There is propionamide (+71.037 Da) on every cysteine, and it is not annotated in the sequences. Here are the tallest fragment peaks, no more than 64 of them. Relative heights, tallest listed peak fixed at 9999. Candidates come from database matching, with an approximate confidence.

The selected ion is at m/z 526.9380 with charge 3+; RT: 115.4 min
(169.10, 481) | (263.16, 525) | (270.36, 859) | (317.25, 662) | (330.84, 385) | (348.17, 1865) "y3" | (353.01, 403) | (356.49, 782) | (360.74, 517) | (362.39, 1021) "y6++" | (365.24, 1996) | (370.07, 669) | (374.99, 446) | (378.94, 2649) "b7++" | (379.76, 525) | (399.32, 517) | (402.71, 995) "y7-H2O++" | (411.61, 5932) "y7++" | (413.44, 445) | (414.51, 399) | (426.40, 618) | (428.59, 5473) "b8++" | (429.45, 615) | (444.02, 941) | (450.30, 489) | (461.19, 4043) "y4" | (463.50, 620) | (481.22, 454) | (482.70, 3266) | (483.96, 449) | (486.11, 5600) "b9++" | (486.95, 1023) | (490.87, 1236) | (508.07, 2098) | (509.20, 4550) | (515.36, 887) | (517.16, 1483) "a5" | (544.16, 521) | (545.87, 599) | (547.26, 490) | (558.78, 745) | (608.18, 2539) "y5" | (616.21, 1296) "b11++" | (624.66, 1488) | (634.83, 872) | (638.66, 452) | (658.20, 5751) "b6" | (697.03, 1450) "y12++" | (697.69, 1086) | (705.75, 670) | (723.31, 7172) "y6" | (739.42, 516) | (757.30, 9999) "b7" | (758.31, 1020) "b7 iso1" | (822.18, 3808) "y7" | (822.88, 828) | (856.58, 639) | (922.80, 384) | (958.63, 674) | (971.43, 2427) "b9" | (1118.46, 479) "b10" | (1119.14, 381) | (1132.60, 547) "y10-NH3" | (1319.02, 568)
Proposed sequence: ADDKDIVVDFLNSK
Certainty: firm, 99%
Mods: none
Theoretical neutral mass: 1577.7937 Da
Precursor mass error: -1.0 ppm
Organism: Desulfovibrio falkowii
Observed mass: 1577.792 Da
Order not shown by the fragments: A1-D2, D3-I6, N12-K14

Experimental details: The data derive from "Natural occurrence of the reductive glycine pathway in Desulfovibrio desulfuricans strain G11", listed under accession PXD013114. Sample: Desulfovibrio falkowii. Conditions of this sample: strain: G11 (DSM 7057); material: cells; medium: heterotrophic (acetate/H2/CO2/sulphate); time: late exponential phase. Digestion: trypsin. The measurements used LTQ Orbitrap as the mass spectrometer and CID for fragmentation. Low-resolution MS/MS; allow 0.5 m/z on fragment masses.